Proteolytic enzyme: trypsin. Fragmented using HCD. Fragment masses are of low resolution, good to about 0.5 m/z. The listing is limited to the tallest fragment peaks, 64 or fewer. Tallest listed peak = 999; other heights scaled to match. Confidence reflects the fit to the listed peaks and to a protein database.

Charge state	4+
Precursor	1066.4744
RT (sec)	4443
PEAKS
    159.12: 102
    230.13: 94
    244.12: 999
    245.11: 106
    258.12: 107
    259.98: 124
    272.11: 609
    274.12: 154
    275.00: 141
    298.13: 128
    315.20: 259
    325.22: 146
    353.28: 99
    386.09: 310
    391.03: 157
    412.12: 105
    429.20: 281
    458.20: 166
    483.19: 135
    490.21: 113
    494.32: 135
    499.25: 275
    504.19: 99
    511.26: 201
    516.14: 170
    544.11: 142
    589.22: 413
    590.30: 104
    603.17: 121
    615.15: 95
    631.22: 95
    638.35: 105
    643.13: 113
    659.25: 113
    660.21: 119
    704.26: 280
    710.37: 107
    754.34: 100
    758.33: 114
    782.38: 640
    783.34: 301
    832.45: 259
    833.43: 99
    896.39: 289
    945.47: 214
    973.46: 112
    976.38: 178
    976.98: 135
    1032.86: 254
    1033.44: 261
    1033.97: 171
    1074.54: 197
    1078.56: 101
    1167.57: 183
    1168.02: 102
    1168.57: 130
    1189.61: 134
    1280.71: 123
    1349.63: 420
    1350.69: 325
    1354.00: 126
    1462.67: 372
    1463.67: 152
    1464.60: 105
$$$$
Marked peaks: 429.20 (y_4) | 589.22 (y_5 +C[Carbamidomethyl]) | 704.26 (y_6 +D) | 832.45 (y_7 +K) | 945.47 (y_8 +L) | 1074.54 (y_9 +E) | 1189.61 (y_10 +D) | 1349.63 (y_11 +C[Carbamidomethyl]) | 1462.67 (y_12 +I) | 896.39 (y_15^2 +DDV) | 976.38 (y_16^2 +C[Carbamidomethyl]) | 1168.02 (y_20^2) | 272.11 (b_2 +[Carbamidomethyl]-DV) | 458.20 (b_3 +W) | 782.38 (b_6 +KPV) | 1167.57 (b_9 +PC[Carbamidomethyl]Q) | 1280.71 (b_10 +I) | 315.20 (y_3-NH3) | 244.12 (a_2) | 1032.86 (y_17^2 or y_26^3) | 159.12 (imm. W) | 590.30 (y_5+i) | 783.34 (b_6+i) | 833.43 (y_7+i) | 1350.69 (y_11+i) | 1463.67 (y_12+i)
Peptide: [Carbamidomethyl]-DVWKPVPC[Carbamidomethyl]QIC[Carbamidomethyl]VC[Carbamidomethyl]DNGNVLC[Carbamidomethyl]DDVIC[Carbamidomethyl]DELKDC[Carbamidomethyl]PNAK, 0.60 / D[Carbamidomethyl]VWKPVPC[Carbamidomethyl]QIC[Carbamidomethyl]VC[Carbamidomethyl]DNGNVLC[Carbamidomethyl]DDVIC[Carbamidomethyl]DELKDC[Carbamidomethyl]PNAK, 0.15
The peaks do not settle the modification site.